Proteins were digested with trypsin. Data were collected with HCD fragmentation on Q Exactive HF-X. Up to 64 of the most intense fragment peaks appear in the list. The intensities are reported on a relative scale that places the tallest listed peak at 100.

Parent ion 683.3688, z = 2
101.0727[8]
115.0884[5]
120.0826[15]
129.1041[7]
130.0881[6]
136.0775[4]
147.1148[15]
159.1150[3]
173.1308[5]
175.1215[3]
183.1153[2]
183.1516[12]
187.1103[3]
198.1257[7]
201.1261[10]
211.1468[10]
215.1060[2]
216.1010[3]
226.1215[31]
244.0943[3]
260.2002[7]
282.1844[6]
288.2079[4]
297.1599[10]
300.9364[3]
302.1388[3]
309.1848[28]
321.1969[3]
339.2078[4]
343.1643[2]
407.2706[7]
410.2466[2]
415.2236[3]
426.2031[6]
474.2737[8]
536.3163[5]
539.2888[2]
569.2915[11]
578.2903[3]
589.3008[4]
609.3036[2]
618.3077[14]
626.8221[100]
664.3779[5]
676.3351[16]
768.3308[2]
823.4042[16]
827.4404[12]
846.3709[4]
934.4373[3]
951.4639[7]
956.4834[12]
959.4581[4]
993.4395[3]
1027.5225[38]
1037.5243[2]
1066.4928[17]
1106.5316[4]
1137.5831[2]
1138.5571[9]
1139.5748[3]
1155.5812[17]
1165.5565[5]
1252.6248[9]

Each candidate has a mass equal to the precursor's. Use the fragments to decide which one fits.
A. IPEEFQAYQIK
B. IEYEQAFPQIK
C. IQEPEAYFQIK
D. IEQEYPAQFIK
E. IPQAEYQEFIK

E - IPQAEYQEFIK. Match counts for b and y ions: 8 for A, 5 for B, 5 for C, 7 for D and 17 for E.

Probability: 0.99
Explained peaks: 101.07 immonium Q; 120.08 immonium F; 129.10 y1-H2O; 130.09 y1-NH3; 136.08 immonium Y; 147.11 y1; 183.15 a2; 198.13 internal-PQ-CO; 211.15 b2; 226.12 internal-PQ; 260.20 y2; 297.16 internal-PQA; 321.20 b3-H2O; 339.21 b3; 407.27 y3; 410.25 b4; 426.20 internal-PQAE; 536.32 y4; 539.29 b5; 569.29 y9-H2O 2+; 578.29 y9 2+; 618.31 y10-NH3 2+; 626.82 y10 2+; 664.38 y5; 827.44 y6; 956.48 y7; 959.46 b8; 1027.52 y8; 1106.53 b9; 1138.56 y9-NH3; 1155.58 y9
Likely co-fragmented peptide: LSVDQFSDGEIR/2 at m/z 683.34, with 175.12 y1; 201.13 b2; 288.21 y2; 415.22 b4; 474.27 y4; 589.30 y5; 676.34 y6; 823.40 y7; 951.46 y8; 1066.49 y9; 1165.56 y10